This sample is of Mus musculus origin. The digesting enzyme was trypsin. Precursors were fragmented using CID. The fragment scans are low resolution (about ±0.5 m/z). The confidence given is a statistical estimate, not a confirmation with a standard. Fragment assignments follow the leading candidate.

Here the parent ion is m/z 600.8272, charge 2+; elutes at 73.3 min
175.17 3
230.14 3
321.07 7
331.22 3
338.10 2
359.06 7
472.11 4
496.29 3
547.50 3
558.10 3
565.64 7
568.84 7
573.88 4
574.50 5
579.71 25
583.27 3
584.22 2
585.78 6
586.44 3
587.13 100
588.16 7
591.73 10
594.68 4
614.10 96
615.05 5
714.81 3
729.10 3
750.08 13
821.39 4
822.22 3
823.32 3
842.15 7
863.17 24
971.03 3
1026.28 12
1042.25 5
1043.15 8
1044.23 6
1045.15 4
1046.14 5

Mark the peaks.
338.10 is y2; 614.10 is y4; 729.10 is y5; 842.15 is y6; 359.06 is b1; 472.11 is b2; 587.13 is b3; 750.08 is b4; 863.17 is b5; 1026.28 is b6; 321.07 is y2-NH3; 591.73 is prec-H2O^2+; 588.16 is b3 M+1; 615.05 is y4 M+1

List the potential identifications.
(tmt)-EIDYIYR
Confidence in the match: high, 99%

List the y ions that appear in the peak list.
y2, y4, y5 and y6.

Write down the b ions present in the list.
b1, b2, b3, b4, b5 and b6.

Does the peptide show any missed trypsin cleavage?
None present.